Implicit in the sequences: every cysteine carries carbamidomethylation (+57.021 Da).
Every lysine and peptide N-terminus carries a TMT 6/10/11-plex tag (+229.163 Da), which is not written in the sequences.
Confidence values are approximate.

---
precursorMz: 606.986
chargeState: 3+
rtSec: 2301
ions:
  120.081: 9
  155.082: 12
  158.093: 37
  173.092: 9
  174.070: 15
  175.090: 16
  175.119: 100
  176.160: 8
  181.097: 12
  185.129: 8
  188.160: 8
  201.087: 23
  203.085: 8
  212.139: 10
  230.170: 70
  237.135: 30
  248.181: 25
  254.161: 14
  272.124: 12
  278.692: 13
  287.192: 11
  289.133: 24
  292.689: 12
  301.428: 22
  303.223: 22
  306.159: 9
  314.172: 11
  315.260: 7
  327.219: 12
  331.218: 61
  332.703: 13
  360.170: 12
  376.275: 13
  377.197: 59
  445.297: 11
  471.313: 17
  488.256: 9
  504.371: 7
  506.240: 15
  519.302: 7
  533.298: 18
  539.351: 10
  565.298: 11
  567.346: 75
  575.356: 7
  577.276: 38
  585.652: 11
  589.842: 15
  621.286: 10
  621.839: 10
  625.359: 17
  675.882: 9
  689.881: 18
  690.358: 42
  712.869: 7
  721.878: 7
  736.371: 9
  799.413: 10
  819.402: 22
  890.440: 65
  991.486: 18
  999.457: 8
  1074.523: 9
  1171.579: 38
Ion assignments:
y1	175.119
y2	306.159
y3	377.197
y4	506.240
y5	577.276
y6	690.358
y7	819.402
y8	890.440
y9	991.486
b1	331.218
b3^2	292.689
b8^2	565.298
b9^2	621.839
b11^2	721.878
y1-NH3	158.093
y2-NH3	289.133
y3-NH3	360.170
y10-CH4SO	1074.523
y11-CH4SO	1171.579
b3-NH3	567.346
b4-NH3^2	332.703
b11-H2O^2	712.869
a1	303.223
precursor-CH4SO^3	585.652
internal TA-H2O	155.082
internal TA	173.092
internal AM-CO	175.090
internal LA	185.129
internal AE	201.087
internal AM	203.085
internal PR	254.161
internal AEA	272.124
internal AEL	314.172
whole tag	230.170
Possible identities:
1. TPRPM[+15.9949]TAELAEAMR, probability 0.99
Monoisotopic mass: 1817.9331 Da | Explained intensity: 70% | Cleavages seen: 11 of 13 | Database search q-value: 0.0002 | Species: Mus musculus | Measured neutral mass: 1817.936 Da | Residues the ladder does not order: P2-R3, P4-M5

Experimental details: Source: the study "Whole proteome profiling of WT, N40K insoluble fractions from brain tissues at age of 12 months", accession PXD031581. This sample is of Mus musculus origin. Insoluble proteome of hippocampus from 12-month-old wild-type and N40K transgenic mice (splicing-related Alzheimer's disease model) was profiled to find protein changes in insoluble fractions. Samples were TMT-multiplexed and fractionated by basic pH reverse-phase chromatography before LC-MS/MS. Sample conditions: run type: fraction series; material: hippocampus; time: 12 months of age; extract: RIPA-insoluble fraction (8 M urea, 2% SDS); tmt mix: wild type and N40K transgenic; fraction: 33. The peptides result from digestion with trypsin. Spectra were recorded on Q Exactive HF using HCD fragmentation.